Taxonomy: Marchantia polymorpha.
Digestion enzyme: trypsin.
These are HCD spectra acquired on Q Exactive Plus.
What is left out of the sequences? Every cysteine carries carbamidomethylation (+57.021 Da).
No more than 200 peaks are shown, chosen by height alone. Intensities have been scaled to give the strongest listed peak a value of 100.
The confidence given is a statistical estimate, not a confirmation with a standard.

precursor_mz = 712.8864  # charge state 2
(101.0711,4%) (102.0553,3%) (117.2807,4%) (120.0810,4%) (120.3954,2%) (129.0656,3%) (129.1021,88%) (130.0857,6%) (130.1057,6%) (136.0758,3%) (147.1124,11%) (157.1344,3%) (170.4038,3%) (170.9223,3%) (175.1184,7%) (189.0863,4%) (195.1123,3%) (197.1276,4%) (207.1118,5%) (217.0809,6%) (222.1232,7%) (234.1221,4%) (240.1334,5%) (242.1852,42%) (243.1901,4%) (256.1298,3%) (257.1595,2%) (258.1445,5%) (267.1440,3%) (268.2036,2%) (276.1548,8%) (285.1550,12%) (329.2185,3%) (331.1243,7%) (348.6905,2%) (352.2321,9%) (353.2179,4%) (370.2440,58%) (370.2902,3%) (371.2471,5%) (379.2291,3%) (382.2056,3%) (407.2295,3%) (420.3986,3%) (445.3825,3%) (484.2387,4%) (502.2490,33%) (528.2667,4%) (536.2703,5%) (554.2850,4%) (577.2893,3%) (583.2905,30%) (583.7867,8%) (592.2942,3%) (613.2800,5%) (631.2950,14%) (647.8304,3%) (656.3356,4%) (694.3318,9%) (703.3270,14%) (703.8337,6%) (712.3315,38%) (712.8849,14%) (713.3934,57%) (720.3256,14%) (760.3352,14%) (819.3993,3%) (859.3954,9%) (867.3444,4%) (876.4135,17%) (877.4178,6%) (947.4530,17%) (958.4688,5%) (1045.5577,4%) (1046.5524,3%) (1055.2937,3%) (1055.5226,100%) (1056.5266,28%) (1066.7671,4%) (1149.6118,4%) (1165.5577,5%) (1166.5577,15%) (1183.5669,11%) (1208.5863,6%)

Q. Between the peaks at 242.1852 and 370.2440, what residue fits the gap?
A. With a residue mass of 128.0586, glutamine (Q) matches the gap of 128.0588.

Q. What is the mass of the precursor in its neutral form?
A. The m/z less the proton mass (1.00728), all multiplied by 2, is 1423.758 Da.

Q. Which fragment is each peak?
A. y1 +K 147.1124 | y2 +E 276.1548 | y4 +PE 502.2490 | y5 +E 631.2950 | y6 +E 760.3352 | y7 +V 859.3954 | y8 +V 958.4688 | y9 +P 1055.5226 | y9^2+ 528.2667 | y10^2+ +Q 592.2942 | y11^2+ +K 656.3356 | b2 +LK 242.1852 | b3 +Q 370.2440 | b10 1149.6118 | y1-H2O 129.1021 | y1-NH3 130.0857 | y2-H2O 258.1445 | y4-H2O 484.2387 | y5-H2O 613.2800 | y10-NH3 1166.5577 | y10-H2O^2+ 583.2905 | y11-NH3^2+ 647.8304 | b3-H2O 352.2321 | b3-NH3 353.2179 | precursor^2+ 712.8849 | PV internal 197.1276 | KQ internal 257.1595 | Q immonium 101.0711 | E immonium 102.0553 | y1-H2O 13C 130.1057 | b2 13C 243.1901 | b3 13C 371.2471 | y10-H2O^2+ 13C 583.7867 | y9 13C 1056.5266

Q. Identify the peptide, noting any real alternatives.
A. LKQPVVEEPEEK
How sure: 0.99

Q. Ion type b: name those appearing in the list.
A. b2, b3 and b10.